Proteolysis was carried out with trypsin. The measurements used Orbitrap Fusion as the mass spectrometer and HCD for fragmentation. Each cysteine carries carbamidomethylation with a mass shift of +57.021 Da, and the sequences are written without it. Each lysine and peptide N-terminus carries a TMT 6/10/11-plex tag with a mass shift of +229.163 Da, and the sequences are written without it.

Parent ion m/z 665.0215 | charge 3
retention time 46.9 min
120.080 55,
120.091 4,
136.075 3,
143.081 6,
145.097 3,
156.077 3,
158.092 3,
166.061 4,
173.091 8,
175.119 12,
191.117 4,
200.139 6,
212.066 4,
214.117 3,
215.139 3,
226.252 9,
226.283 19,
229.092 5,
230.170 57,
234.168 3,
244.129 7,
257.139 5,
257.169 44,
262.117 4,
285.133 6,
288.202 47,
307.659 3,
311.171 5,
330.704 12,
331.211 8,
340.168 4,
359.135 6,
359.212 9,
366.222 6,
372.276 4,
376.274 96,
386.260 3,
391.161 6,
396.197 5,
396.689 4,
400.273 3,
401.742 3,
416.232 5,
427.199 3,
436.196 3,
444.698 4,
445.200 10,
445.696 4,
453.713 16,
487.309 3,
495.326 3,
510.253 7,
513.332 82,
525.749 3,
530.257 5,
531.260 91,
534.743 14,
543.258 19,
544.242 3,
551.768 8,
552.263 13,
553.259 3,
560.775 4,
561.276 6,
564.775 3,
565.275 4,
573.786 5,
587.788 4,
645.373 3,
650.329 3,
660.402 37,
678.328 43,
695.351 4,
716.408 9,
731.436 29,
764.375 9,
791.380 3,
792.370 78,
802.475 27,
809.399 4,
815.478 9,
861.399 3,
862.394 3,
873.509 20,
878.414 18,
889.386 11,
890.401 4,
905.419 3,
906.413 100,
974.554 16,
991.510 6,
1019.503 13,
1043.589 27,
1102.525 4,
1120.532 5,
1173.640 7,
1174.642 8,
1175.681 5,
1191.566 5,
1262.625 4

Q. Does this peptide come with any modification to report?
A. Nope.

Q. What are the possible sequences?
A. EGDFNNLTAAAFHK
Conf.: high, 99%

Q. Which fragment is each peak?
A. y1 (376.274) | y2 (513.332) | y2 2+ (257.169) | y3 (660.402) | y3 2+ (330.704) | y4 (731.436) | y4 2+ (366.222) | y5 (802.475) | y5 2+ (401.742) | y6 (873.509) | y7 (974.554) | b1 (359.212) | b2 (416.232) | b3 (531.260) | b4 (678.328) | b5 (792.370) | b6 (906.413) | b7 (1019.503) | b8 (1120.532) | b9 (1191.566) | b10 (1262.625) | b13 2+ (809.399) | y2-H2O (495.326) | b6-NH3 (889.386) | b8-H2O (1102.525) | a4 (650.329) | a5 (764.375) | a6 (878.414) | internal AA (143.081) | internal TA-CO (145.097) | internal TA (173.091) | internal AAA (214.117) | internal LT (215.139) | internal NN (229.092) | internal TAA (244.129) | internal FH-CO (257.139) | internal FN (262.117) | internal FH (285.133) | imm(F) (120.080) | cleaved tag (230.170)

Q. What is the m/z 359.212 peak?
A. Peak at m/z 359.212, assigned b1: the first residue (E), charge 1+.

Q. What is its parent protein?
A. Periodic tryptophan protein 2 homolog (PWP2, Q15269), residues 285 to 298.

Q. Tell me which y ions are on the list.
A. y1, y2, y3, y4, y5, y6 and y7.

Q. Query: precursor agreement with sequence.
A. -2.2 ppm, based on a calculated m/z of 665.0230.